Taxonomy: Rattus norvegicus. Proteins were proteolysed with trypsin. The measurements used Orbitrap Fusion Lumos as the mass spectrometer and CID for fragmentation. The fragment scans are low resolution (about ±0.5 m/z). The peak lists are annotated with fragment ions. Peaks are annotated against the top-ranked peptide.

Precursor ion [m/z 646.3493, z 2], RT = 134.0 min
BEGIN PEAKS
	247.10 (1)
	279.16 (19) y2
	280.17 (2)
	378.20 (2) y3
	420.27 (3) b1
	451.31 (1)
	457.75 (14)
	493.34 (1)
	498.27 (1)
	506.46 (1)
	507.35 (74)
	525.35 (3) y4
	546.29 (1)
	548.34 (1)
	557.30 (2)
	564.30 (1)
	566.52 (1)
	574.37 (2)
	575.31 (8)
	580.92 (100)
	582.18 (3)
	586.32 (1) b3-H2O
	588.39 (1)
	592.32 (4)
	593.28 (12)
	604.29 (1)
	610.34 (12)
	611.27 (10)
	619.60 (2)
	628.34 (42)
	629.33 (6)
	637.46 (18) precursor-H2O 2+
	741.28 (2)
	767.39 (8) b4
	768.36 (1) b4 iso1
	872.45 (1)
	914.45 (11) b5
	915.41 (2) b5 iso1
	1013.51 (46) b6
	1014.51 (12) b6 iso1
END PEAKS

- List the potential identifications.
  (tmtpro)-DPSYFVFL, probability 99%